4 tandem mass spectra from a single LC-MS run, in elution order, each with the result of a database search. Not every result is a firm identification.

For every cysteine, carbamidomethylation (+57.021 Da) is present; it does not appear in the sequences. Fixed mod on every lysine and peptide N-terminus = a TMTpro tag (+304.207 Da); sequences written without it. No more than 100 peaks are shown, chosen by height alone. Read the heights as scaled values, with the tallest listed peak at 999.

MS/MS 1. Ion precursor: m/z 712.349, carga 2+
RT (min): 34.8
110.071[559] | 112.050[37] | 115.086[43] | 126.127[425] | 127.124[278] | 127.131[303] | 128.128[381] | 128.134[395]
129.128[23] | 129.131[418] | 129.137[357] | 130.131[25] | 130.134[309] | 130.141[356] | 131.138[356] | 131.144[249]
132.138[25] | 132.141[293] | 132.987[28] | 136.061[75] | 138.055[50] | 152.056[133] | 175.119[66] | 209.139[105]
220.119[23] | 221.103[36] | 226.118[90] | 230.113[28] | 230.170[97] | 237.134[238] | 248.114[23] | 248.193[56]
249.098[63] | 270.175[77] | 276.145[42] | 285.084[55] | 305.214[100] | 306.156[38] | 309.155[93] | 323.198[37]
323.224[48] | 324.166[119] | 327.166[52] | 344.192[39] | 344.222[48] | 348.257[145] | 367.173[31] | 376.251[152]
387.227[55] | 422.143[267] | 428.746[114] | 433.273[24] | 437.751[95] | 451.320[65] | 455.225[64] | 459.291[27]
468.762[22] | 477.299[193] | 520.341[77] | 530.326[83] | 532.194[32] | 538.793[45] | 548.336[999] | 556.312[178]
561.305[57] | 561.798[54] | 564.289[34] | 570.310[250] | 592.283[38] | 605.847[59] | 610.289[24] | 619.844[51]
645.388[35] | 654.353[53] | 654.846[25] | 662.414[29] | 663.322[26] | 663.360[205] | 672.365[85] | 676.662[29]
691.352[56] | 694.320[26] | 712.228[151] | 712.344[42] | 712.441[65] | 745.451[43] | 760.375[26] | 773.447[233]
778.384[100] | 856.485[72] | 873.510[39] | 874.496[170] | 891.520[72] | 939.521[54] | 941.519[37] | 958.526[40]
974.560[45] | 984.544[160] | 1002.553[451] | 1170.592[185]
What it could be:
1) ATAPQTQHVS[+79.9663]	99%
Taxon: Mus musculus; Stretches of unproven order: none
Peak identities: 548.336 = b(3), 110.071 = H immonium, 1002.553 = b(7), 126.127 = reporter, 129.131 = reporter, 128.134 = reporter, 128.128 = reporter, 129.137 = reporter, 131.138 = reporter, 130.141 = reporter, 130.134 = reporter, 127.131 = reporter, 132.141 = reporter, 127.124 = reporter, 422.143 = y(3), 570.310 = b(8)^2+, 131.144 = reporter, 237.134 = HV internal, 773.447 = b(5), 663.360 = precursor-98^2+, 477.299 = b(2), 874.496 = b(6), 984.544 = b(7)-18, 376.251 = b(1), 348.257 = a(1), 324.166 = y(3)-98, 209.139 = HV-28 internal, 305.214 = whole tag, 778.384 = y(7)-98, 309.155 = PQT-18 internal, 226.118 = PQ internal, 530.326 = b(3)-18, 520.341 = a(3), 856.485 = b(6)-18, 455.225 = PQTQ internal, 561.305 = b(8)-18^2+, 691.352 = PQTQHV internal, 285.084 = y(2), 561.798 = b(8)-17^2+, 327.166 = PQT internal, 619.844 = b(9)^2+, 974.560 = a(7), 745.451 = a(5), 712.344 = precursor^2+, 592.283 = PQTQH internal, 645.388 = b(4), 532.194 = y(4)-18, 367.173 = TQH internal, 230.113 = QT internal, 459.291 = b(2)-18, 130.131 = reporter, 132.138 = reporter, 129.128 = reporter

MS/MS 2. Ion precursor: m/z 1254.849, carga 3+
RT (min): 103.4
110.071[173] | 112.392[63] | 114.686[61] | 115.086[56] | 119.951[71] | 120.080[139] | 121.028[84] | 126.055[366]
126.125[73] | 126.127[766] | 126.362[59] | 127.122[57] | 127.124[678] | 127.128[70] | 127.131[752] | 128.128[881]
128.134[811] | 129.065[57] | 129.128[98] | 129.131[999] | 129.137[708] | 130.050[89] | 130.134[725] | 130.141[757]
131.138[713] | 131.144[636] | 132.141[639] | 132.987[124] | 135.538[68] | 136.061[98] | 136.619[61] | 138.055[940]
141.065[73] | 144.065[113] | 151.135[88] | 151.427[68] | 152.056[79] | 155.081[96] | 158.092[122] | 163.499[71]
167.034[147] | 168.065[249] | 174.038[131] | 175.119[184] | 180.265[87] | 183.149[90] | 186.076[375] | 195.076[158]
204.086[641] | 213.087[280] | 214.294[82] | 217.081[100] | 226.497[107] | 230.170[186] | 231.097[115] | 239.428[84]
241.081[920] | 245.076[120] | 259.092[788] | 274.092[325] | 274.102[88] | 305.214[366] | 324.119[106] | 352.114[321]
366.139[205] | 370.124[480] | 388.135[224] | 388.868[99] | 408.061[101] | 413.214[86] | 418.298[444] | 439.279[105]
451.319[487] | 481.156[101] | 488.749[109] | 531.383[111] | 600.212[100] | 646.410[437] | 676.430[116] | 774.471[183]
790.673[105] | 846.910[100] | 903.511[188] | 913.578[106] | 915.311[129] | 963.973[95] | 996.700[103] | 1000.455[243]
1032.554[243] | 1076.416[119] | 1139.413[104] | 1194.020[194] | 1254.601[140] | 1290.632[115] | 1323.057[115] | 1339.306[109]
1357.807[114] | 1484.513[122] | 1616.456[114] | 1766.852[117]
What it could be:
1) LLDQEEEEES[+79.9663]ESHASEEEEEEEEEEELL with an M+1 precursor	40%
2) LLDQEEEEESESHAS[+79.9663]EEEEEEEEEEELL with an M+1 precursor	25%
3) LLDQEEEEESES[+79.9663]HASEEEEEEEEEEELL with an M+1 precursor	20%
Positional isomers that this scan does not fully resolve.
Taxon: Mus musculus
Peak identities, assuming the first: 129.131 = reporter, 128.128 = reporter, 128.134 = reporter, 126.127 = reporter, 130.141 = reporter, 127.131 = reporter, 130.134 = reporter, 131.138 = reporter, 129.137 = reporter, 127.124 = reporter, 132.141 = reporter, 131.144 = reporter, 418.298 = b(1), 646.410 = b(3), 305.214 = whole tag, 1000.455 = b(15)-98^2+, 1032.554 = b(6), 1194.020 = b(18)-98^2+, 903.511 = b(5), 774.471 = b(4), 110.071 = H immonium, 1323.057 = b(20)-98^2+, 1290.632 = b(8), 531.383 = b(2), 129.128 = reporter, 126.125 = reporter, 127.128 = reporter, 127.122 = reporter

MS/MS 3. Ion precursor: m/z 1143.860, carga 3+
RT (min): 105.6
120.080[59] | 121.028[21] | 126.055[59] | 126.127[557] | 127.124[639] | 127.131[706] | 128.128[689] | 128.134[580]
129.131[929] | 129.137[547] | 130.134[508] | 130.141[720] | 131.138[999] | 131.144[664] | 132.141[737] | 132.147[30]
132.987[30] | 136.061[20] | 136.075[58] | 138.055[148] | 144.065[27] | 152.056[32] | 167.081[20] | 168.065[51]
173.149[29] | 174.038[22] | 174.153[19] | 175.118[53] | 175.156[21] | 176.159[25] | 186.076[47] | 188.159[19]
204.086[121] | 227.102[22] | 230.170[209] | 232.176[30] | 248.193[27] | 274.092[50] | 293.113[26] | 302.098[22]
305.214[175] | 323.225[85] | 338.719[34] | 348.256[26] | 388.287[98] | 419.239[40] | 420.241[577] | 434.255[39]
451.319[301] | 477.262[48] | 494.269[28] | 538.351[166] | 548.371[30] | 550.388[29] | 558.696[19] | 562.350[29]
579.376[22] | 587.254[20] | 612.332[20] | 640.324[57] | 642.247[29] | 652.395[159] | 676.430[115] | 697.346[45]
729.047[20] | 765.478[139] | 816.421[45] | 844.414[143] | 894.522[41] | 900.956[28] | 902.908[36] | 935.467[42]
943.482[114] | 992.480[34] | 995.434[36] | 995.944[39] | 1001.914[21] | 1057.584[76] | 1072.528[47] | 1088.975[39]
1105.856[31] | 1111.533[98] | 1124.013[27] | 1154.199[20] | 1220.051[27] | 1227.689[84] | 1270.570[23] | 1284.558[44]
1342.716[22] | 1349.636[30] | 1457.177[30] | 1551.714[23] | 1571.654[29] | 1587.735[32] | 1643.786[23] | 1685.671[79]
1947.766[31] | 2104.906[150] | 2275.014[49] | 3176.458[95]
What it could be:
1) N[+0.9840]GY[+79.9663]GFVEFEDSRDADDAVYELNSK	90%
Taxon: Mus musculus; Stretches of unproven order: Y3-D15, A17-V18
Peak identities: 131.138 = reporter, 129.131 = reporter, 132.141 = reporter, 130.141 = reporter, 127.131 = reporter, 128.128 = reporter, 131.144 = reporter, 127.124 = reporter, 128.134 = reporter, 420.241 = b(1), 126.127 = reporter, 129.137 = reporter, 130.134 = reporter, 451.319 = y(1), 305.214 = whole tag, 538.351 = y(2), 652.395 = y(3), 765.478 = y(4), 1227.689 = y(8), 1057.584 = y(6), 120.080 = F immonium, 136.075 = Y immonium, 477.262 = b(2), 935.467 = y(14)-17^2+, 894.522 = y(5), 992.480 = y(15)-18^2+, 132.147 = reporter, 1342.716 = y(9), 302.098 = DAD internal

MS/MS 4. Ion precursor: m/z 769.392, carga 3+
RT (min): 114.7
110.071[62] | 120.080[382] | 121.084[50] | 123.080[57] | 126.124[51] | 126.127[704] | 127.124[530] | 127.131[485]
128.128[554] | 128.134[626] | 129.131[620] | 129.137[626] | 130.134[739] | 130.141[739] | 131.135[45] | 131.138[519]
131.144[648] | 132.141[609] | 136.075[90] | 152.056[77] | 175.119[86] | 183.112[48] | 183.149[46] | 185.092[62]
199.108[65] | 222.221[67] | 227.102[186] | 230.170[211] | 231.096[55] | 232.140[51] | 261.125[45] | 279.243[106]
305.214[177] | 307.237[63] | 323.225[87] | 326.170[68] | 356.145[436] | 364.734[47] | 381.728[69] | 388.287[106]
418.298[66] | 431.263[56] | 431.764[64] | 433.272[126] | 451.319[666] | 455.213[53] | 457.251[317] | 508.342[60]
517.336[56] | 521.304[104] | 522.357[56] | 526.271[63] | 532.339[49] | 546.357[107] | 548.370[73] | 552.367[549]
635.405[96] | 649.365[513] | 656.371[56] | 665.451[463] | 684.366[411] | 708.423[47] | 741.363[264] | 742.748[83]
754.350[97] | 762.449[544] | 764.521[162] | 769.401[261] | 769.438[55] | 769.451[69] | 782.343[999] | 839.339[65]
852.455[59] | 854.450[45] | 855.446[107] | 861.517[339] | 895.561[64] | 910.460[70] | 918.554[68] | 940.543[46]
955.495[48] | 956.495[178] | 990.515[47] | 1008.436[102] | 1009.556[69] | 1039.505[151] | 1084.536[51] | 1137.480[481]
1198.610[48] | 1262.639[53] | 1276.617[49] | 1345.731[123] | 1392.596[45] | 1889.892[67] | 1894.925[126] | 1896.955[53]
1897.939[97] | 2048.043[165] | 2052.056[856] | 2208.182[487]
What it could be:
1) S[+79.9663]FYPEEVSSMVLTK with an M+1 precursor	95%
Taxon: Mus musculus; Stretches of unproven order: S1-Y3, P4-E5, V7-S9
Peak identities: 782.343 = b(3), 130.141 = reporter, 130.134 = reporter, 126.127 = reporter, 451.319 = y(1), 131.144 = reporter, 129.137 = reporter, 128.134 = reporter, 129.131 = reporter, 132.141 = reporter, 128.128 = reporter, 552.367 = y(2), 127.124 = reporter, 131.138 = reporter, 649.365 = y(9)^2+, 127.131 = reporter, 1137.480 = b(6), 665.451 = y(3), 356.145 = PEE internal, 684.366 = b(3)-98, 120.080 = F immonium, 305.214 = whole tag, 764.521 = y(4), 1039.505 = b(6)-98, 521.304 = b(2)-98, 1008.436 = b(5), 754.350 = a(3), 136.075 = Y immonium, 910.460 = b(5)-98, 895.561 = y(5), 455.213 = PEEV internal, 126.124 = reporter, 121.084 = F immonium iso1, 131.135 = reporter, 1392.596 = b(9)-18

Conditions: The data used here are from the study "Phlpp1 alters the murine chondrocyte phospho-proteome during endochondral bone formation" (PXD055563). organism=Mus musculus. Conditions of this sample: material: chondrocytes; extract: phosphopeptide enriched (Fe-NTA); fraction: 12. Protease used: trypsin. For these measurements the instrument was Orbitrap Fusion Lumos.